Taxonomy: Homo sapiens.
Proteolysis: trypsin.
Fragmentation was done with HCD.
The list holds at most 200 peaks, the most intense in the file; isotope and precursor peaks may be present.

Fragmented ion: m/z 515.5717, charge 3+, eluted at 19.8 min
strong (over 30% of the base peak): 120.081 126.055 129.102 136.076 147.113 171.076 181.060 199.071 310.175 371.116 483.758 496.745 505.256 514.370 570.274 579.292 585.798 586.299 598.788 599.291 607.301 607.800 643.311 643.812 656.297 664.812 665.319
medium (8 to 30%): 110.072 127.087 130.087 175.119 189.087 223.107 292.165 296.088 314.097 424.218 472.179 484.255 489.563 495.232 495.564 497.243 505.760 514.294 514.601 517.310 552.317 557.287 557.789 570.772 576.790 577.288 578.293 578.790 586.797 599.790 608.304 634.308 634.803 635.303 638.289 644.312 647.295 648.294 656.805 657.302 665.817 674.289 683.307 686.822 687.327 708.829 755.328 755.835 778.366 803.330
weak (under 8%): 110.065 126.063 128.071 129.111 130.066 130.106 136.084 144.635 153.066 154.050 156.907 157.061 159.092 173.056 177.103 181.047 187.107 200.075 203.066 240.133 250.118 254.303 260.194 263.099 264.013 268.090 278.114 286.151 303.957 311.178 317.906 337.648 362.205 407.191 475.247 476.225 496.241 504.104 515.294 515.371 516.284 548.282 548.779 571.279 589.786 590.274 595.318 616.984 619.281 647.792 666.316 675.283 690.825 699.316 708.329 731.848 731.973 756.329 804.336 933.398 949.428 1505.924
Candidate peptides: {"ESDGFREEK(+43.01)NYK": "95%"}
Calculated mass: 1543.6903 Da | Share of listed intensity explained: 49% | Protein match: Bcl-2-associated transcription factor 1 (BCLAF1, Q9NYF8) | Protein positions: 449-460 | Organism: Homo sapiens
Peaks accounted for: 120.08 [imm. F]; 129.10 [y1-H2O]; 130.09 [y1-NH3]; 136.08 [imm. Y]; 147.11 [y1]; 173.06 [DG internal]; 189.09 [a2]; 199.07 [b2-H2O]; 200.08 [b2-H2O 13C]; 203.07 [SD internal]; 250.12 [NY-CO internal]; 278.11 [NY internal]; 286.15 [RE internal]; 292.17 [y2-H2O]; 310.18 [y2]; 311.18 [y2 13C]; 314.10 [b3-H2O]; 337.65 [b6-H2O++]; 371.12 [b4-H2O]; 407.19 [y3-NH3]; 424.22 [y3]; 476.23 [DGFR internal]; 496.75 [y7-NH3++]; 497.24 [y7-NH3++ 13C]; 505.26 [y7++]; 505.76 [y7++ 13C]; 570.27 [y8-NH3++]; 570.77 [y8-NH3++ 13C]; 571.28 [y8-NH3++ 13C2]; 578.29 [y4-NH3]; 578.79 [y8++]; 595.32 [y4]; 598.79 [y9-NH3++]; 599.29 [y9-NH3++ 13C]; 599.79 [y9-NH3++ 13C2]; 607.30 [y9++]; 607.80 [y9++ 13C]; 608.30 [y9++ 13C2]; 656.30 [y10-NH3++]; 656.81 [y10-NH3++ 13C]; 657.30 [y10-NH3++ 13C2]; 664.81 [y10++]; 665.32 [y10++ 13C]; 665.82 [y10++ 13C2]; 666.32 [y10++ 13C3]; 674.29 [b6-H2O]; 708.33 [y11++]; 708.83 [y11++ 13C]; 803.33 [b7-H2O]; 804.34 [b7-H2O 13C]